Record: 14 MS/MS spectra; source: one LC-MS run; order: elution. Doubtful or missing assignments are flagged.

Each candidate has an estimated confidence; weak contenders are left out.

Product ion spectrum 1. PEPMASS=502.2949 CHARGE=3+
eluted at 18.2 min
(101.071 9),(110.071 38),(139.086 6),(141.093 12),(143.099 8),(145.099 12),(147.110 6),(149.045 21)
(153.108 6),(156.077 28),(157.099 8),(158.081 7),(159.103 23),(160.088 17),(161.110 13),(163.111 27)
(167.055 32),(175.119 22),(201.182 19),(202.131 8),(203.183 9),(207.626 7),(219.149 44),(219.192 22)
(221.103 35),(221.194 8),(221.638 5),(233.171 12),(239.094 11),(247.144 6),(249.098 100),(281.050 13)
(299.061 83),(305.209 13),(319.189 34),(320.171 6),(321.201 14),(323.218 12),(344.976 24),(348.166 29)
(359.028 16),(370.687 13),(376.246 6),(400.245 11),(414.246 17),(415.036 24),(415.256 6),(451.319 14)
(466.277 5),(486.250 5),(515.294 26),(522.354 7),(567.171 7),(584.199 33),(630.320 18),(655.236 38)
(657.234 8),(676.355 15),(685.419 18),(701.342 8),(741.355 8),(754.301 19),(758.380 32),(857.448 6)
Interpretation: unidentified

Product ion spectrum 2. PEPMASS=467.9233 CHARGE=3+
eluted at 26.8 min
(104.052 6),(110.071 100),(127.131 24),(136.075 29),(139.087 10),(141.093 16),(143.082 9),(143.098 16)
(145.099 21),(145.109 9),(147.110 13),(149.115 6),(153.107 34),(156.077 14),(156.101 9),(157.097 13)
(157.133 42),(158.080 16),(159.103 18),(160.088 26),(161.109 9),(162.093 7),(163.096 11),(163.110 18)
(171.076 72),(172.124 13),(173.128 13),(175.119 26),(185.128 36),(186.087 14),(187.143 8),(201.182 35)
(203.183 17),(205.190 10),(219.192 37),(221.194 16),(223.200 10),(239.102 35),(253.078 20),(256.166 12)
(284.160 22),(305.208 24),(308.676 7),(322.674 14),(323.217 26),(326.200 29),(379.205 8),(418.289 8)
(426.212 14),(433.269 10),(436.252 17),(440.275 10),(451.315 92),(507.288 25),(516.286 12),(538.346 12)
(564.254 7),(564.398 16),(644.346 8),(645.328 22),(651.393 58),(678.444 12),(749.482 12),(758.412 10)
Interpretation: [iTRAQ8plex]-MAHIEGAVNR (prob. 70%); something unlisted (prob. 30%)
Annotated peaks: y1 (175.119), y5 (516.286), y6 (645.328), y7 (758.412), b1 (436.252), b2 (507.288), b3 (644.346), b3²⁺ (322.674), imm M (104.052), imm H (110.071)

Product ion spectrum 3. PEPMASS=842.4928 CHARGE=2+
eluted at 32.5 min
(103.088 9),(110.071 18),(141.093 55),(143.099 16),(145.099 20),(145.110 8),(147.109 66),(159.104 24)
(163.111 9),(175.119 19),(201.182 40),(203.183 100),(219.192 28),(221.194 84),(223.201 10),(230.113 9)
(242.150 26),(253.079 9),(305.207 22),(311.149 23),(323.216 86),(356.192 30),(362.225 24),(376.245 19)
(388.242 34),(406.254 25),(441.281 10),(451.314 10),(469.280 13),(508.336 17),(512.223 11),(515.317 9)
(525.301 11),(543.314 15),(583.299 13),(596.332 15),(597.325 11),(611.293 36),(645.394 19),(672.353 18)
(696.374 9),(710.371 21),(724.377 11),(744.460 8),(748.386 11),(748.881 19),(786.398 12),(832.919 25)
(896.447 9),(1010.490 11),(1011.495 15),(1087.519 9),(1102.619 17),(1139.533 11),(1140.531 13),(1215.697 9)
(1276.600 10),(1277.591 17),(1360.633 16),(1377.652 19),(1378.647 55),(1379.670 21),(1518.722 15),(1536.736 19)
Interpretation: LQNIITQEVHGK[iTRAQ8plex] (prob. 90%)
Annotated peaks: y1 (451.314), y2 (508.336), y3 (645.394), y4 (744.460), y7 (1102.619), y8 (1215.697), b2 (242.150), b3 (356.192), b4 (469.280), a4 (441.281), imm H (110.071)

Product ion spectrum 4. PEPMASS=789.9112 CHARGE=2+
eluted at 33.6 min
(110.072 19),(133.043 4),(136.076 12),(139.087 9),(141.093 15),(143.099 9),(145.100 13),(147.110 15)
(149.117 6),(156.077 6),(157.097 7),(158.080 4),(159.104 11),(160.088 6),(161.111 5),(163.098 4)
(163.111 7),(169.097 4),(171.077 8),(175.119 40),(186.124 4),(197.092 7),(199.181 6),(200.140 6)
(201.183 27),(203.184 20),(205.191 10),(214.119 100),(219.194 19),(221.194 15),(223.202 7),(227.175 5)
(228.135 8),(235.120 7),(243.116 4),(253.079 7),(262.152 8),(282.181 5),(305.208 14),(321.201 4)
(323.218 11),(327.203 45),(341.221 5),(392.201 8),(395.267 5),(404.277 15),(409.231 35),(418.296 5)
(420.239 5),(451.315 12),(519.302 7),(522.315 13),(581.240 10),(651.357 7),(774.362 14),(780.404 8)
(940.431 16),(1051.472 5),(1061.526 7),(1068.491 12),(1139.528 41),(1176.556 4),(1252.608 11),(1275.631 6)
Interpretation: VNLIAQC[Carbamidomethyl]EELPHR (prob. 99%)
Annotated peaks: y1 (175.119), y3 (409.231), y4 (522.315), y5 (651.357), y6 (780.404), y7 (940.431), y8 (1068.491), y9 (1139.528), y10 (1252.608), b2 (214.119), b3 (327.203), y3-NH3 (392.201), y8-NH3 (1051.472), b2-NH3 (197.092), a2 (186.124), internal-LI-CO (199.181), internal-NL-CO (200.140), internal-LI (227.175), internal-NL (228.135), internal-PH (235.120), internal-NLI (341.221), imm H (110.072), imm C(cam) (133.043)

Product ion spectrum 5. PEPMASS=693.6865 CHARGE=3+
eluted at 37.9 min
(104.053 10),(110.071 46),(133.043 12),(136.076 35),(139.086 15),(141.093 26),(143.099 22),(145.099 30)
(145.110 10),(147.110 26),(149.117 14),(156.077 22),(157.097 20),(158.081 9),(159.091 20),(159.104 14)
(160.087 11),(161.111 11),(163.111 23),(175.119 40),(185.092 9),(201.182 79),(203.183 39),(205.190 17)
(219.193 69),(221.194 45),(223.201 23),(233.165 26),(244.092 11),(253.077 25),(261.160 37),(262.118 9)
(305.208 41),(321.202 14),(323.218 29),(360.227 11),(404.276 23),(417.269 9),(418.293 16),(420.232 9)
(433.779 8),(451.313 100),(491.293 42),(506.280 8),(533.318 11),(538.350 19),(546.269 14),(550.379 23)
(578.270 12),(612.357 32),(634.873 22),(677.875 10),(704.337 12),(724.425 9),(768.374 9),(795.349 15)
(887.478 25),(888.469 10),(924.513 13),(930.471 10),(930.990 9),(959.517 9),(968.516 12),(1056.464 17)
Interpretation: [iTRAQ8plex]-SNEC[Carbamidomethyl]FNVGADMVK[iTRAQ8plex] (prob. 80%); something unlisted (prob. 20%)
Annotated peaks: y1 (451.313), y2 (550.379), y6 (924.513), b2 (506.280), b4 (795.349), b6 (1056.464), imm M (104.053), imm C(cam) (133.043), tag ion (305.208)

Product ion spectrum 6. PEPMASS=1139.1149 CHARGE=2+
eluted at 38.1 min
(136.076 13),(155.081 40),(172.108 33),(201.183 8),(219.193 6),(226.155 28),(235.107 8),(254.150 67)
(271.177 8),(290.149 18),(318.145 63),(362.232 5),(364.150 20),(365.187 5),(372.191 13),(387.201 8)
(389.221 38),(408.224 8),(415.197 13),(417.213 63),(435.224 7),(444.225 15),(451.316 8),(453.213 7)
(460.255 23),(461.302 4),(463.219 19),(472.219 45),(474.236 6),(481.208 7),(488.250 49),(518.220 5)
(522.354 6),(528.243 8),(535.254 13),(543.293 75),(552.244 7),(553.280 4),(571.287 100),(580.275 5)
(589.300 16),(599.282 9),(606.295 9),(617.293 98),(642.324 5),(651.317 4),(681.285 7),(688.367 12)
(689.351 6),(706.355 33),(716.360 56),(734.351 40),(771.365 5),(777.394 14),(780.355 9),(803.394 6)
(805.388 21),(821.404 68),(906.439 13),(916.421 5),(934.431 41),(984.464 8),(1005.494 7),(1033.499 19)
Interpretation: unassigned

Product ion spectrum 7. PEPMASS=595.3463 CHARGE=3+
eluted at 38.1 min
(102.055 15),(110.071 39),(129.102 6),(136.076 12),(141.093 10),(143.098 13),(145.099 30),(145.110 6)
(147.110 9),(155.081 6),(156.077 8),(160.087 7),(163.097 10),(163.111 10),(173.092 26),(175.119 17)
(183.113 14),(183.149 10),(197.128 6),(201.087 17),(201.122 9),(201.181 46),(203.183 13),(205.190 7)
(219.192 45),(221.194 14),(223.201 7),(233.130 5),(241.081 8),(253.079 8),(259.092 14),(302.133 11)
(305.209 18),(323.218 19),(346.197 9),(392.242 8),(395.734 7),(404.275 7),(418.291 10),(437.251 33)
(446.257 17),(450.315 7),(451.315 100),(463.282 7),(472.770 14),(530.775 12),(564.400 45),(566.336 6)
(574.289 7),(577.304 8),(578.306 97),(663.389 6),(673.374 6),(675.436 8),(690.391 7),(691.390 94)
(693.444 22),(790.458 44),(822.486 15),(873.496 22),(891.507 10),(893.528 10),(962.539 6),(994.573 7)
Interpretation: [iTRAQ8plex]-SADLVTAEELK[iTRAQ8plex] (prob. 99%)
Annotated peaks: y1 (451.315), y2 (564.400), y3 (693.444), y4 (822.486), y5 (893.528), y6 (994.573), b1 (392.242), b2 (463.282), b3 (578.306), b4 (691.390), b5 (790.458), b6 (891.507), b7 (962.539), y3-H2O (675.436), b4-H2O (673.374), b6-H2O (873.496), internal-TA-H2O (155.081), internal-TA (173.092), internal-VT-H2O (183.113), internal-AE (201.087), internal-VT (201.122), internal-EE-H2O (241.081), internal-EE (259.092), internal-TAE (302.133), imm E (102.055), tag ion (305.209)

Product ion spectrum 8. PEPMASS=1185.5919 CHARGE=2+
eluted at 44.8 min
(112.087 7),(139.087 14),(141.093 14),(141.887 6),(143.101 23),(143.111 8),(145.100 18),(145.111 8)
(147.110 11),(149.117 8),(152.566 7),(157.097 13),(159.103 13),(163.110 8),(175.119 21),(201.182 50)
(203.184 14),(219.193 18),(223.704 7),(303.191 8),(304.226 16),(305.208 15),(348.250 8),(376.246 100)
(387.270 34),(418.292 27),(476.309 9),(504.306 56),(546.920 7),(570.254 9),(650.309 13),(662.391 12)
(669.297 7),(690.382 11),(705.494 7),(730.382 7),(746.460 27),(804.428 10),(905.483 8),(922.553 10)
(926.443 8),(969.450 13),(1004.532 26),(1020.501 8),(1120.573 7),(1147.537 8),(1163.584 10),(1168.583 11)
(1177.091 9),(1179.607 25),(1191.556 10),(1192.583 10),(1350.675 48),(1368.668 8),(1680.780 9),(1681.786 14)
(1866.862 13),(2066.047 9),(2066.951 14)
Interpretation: [iTRAQ8plex]-AQWNTDGNPLYRPATNTF (prob. 90%)
Annotated peaks: y6 (650.309), y10 (1179.607), y12 (1350.675), y15 (1680.780), y16 (1866.862), b1 (376.246), b2 (504.306), b3 (690.382), b4 (804.428), b5 (905.483), b6 (1020.501), b8 (1191.556), a1 (348.250), a2 (476.309), a3 (662.391), imm R-NH3 (112.087), tag ion (305.208), y15 isotope (1681.786)

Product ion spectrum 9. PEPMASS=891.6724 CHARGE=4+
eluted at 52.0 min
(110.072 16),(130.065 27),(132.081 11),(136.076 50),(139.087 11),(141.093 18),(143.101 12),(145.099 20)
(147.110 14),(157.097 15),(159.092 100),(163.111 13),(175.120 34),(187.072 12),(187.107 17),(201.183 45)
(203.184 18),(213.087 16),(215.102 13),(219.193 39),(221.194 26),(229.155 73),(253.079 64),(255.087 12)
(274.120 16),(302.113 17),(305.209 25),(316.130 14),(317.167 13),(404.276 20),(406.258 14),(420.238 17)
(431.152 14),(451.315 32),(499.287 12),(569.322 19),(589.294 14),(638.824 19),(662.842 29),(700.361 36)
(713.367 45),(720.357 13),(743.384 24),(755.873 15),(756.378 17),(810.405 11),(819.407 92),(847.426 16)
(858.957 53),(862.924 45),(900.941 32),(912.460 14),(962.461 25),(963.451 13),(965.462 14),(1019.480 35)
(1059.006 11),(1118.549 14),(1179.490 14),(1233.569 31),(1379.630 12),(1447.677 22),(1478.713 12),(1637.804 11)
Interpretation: [iTRAQ8plex]-TYMFDGVDVDWEYPDTPDDK[iTRAQ8plex]ENFR selected as M+1 (prob. 99%)
Annotated peaks: y1 (175.120), y5²⁺ (499.287), y8²⁺ (662.842), y9²⁺ (713.367), y11 (1637.804), y11²⁺ (819.407), y12²⁺ (900.941), y13²⁺ (965.462), b1 (406.258), b2 (569.322), b3 (700.361), b4 (847.426), b5 (962.461), b6 (1019.480), b7 (1118.549), b8 (1233.569), b10 (1447.677), y11-H2O²⁺ (810.405), internal-GV (157.097), internal-VD-CO (187.107), internal-PD (213.087), internal-VD (215.102), internal-DW-CO (274.120), internal-DW (302.113), internal-WE (316.130), imm Y (136.076), imm W (159.092)

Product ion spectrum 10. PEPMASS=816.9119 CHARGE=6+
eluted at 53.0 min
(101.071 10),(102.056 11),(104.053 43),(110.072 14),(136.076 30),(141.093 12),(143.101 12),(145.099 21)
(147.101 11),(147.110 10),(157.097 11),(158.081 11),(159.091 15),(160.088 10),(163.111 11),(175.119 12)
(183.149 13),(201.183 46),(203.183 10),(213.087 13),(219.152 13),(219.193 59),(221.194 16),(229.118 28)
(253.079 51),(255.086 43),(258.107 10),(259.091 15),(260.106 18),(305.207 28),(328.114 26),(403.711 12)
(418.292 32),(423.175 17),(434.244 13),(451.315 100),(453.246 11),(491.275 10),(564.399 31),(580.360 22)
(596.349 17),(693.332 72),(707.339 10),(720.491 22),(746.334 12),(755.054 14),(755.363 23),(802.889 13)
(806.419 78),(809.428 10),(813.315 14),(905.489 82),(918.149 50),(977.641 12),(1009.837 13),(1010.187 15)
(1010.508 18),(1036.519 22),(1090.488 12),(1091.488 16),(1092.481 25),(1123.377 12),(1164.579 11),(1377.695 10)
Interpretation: [iTRAQ8plex]-GESDLVMQEDTIFVSGMPDDASEDDVK[iTRAQ8plex]DHFGSIGVIK[iTRAQ8plex] selected as M+1 (prob. 90%)
Annotated peaks: y1 (451.315), y2 (564.399), y4 (720.491), y7 (977.641), y20³⁺ (918.149), y23³⁺ (1009.837), b2 (491.275), b4 (693.332), b5 (806.419), b6 (905.489), b7 (1036.519), b8 (1164.579), internal-PDD (328.114), imm Q (101.071), imm E (102.056), imm M (104.053), imm H (110.072)

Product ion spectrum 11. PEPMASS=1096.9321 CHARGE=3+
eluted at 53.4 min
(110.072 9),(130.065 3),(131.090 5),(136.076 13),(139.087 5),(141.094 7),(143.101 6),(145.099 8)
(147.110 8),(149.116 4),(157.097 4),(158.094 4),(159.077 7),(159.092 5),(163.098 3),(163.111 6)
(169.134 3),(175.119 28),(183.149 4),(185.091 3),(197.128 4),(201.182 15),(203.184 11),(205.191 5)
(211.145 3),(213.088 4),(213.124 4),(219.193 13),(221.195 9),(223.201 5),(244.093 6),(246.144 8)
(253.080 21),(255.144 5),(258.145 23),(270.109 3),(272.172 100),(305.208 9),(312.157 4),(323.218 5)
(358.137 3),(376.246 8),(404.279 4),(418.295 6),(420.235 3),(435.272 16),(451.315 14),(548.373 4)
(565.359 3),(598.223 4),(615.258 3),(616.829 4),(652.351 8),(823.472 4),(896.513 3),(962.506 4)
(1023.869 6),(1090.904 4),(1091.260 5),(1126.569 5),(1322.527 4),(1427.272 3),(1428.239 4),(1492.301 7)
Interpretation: [iTRAQ8plex]-ALK[iTRAQ8plex]DTVEFNERDILEENIDFLR selected as M+1 (prob. 60%); something unlisted (prob. 40%)
Annotated peaks: y1 (175.119), y3 (435.272), y18²⁺ (1126.569), b1 (376.246), b19²⁺ (1427.272), y1-NH3 (158.094), b20-NH3²⁺ (1492.301), prec-NH3³⁺ (1090.904)

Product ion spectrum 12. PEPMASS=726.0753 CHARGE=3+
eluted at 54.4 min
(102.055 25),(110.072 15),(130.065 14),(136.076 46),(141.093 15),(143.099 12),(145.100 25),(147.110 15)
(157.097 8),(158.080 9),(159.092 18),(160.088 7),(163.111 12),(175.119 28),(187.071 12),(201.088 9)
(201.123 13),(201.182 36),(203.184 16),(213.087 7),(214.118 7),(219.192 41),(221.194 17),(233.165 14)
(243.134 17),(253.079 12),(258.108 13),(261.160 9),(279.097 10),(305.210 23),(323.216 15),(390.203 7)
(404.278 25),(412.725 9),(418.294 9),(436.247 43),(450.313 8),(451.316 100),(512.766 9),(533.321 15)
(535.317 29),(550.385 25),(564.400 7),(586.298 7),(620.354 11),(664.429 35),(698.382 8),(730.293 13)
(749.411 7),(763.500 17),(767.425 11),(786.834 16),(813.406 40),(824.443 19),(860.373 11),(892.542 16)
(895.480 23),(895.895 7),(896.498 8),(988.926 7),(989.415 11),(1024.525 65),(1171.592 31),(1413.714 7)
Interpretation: [iTRAQ8plex]-VESFGAEFLEVNVK[iTRAQ8plex] (prob. 99%)
Annotated peaks: y1 (451.316), y2 (550.385), y3 (664.429), y4 (763.500), y5 (892.542), b1 (404.278), b2 (533.321), b3 (620.354), b4 (767.425), b5 (824.443), b6 (895.480), b7 (1024.525), b8 (1171.592), b10 (1413.714), b4-H2O (749.411), internal-GAE (258.108), internal-EFL (390.203), imm E (102.055), tag ion (305.210)

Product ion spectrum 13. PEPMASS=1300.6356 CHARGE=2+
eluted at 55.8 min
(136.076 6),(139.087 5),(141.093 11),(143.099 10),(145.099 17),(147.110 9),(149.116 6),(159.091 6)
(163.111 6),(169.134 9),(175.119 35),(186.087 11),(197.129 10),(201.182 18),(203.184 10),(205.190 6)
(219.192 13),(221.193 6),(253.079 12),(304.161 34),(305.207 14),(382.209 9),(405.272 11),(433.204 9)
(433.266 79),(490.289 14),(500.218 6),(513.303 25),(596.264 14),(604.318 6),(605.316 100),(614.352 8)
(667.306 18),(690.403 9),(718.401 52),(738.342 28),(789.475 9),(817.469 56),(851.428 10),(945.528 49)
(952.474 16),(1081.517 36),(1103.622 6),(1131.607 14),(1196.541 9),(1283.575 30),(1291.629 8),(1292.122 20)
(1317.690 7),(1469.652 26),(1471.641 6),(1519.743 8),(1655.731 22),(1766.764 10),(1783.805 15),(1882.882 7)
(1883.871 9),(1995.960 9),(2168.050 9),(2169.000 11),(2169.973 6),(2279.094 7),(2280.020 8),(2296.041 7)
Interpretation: [iTRAQ8plex]-QGN[Deamidated]LVQWWSDETIAAYEER (prob. 99%)
Annotated peaks: y1 (175.119), y2 (304.161), y3 (433.204), y4 (596.264), y5 (667.306), y6 (738.342), y7 (851.428), y8 (952.474), y9 (1081.517), y10 (1196.541), y11 (1283.575), y12 (1469.652), y13 (1655.731), y14 (1783.805), y15 (1882.882), y16 (1995.960), b1 (433.266), b2 (490.289), b3 (605.316), b4 (718.401), b5 (817.469), b6 (945.528), b7 (1131.607), b8 (1317.690), b10 (1519.743), b16 (2168.050), y14-NH3 (1766.764), b17-H2O (2279.094), a1 (405.272), a4 (690.403), a5 (789.475), prec-H2O²⁺ (1291.629), prec-NH3²⁺ (1292.122), imm Y (136.076), imm W (159.091), y15 isotope (1883.871)

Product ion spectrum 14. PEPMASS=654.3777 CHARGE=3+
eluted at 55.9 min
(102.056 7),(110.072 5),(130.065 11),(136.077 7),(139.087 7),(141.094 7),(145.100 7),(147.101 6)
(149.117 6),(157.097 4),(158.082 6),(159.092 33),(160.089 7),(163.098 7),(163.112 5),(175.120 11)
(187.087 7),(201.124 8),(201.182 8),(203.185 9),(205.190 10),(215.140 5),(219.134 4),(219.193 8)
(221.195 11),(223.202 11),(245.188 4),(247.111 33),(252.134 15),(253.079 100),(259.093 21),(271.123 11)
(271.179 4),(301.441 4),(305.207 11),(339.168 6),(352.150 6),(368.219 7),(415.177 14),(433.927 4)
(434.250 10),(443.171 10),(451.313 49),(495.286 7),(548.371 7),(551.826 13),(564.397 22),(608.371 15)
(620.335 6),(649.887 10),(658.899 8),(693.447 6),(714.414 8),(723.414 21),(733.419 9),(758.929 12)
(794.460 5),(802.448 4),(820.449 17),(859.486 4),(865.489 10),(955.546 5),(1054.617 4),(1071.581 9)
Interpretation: [iTRAQ8plex]-RLTEQGLLTEAAEIL (prob. 85%); something unlisted (prob. 15%)
Annotated peaks: y2 (245.188), y8 (859.486), b6²⁺ (495.286), b7²⁺ (551.826), b8²⁺ (608.371), b9²⁺ (658.899), b10²⁺ (723.414), b11²⁺ (758.929), b12²⁺ (794.460), b9-H2O²⁺ (649.887), b10-H2O²⁺ (714.414), imm E (102.056)

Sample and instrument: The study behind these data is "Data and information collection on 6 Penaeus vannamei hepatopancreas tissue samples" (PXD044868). Source organism: Penaeus vannamei. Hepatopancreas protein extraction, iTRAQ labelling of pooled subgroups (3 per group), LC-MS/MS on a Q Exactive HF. Recorded for this sample: material: hepatopancreas; treatment: white spot syndrome virus infection; time: 12 h post infection. Protease used: trypsin. MS/MS acquired on Q Exactive HF.